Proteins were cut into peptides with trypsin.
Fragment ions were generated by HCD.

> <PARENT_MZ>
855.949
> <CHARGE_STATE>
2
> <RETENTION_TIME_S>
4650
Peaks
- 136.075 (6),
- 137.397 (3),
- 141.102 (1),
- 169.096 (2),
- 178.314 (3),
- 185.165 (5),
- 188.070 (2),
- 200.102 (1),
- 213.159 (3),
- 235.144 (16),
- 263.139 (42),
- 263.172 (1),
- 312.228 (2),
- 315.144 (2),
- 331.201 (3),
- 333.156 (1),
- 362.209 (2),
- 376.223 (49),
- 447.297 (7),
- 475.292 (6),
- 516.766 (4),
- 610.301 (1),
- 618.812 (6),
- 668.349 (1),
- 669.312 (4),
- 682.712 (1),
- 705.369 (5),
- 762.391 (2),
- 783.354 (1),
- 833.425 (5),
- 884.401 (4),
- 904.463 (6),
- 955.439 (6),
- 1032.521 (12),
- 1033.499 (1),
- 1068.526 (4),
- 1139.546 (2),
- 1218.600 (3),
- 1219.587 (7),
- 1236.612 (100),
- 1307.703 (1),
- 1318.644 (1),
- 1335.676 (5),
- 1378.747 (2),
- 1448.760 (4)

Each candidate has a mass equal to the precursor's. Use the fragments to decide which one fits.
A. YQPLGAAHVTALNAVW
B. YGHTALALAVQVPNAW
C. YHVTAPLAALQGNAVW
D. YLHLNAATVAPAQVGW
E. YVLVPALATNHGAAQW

E, i.e. YVLVPALATNHGAAQW. Number of matched b and y ions: 0 for A, 0 for B, 0 for C, 0 for D and 16 for E.

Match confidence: 0.99
Fragment matches:
333.156 y2
669.312 y6
783.354 y7
884.401 y8
955.439 y9
1068.526 y10
1236.612 y12
618.812 y12^2+
1335.676 y13
668.349 y13^2+
1448.760 y14
263.139 b2
376.223 b3
475.292 b4
1307.703 b13
1378.747 b14
315.144 y2-H2O
1218.600 y12-H2O
1219.587 y12-NH3
610.301 y12-NH3^2+
1318.644 y13-NH3
235.144 a2
447.297 a4
141.102 int. PA-CO
169.096 int. PA
185.165 int. VL-CO
200.102 int. AQ
213.159 int. VL
312.228 int. VLV
136.075 imm Y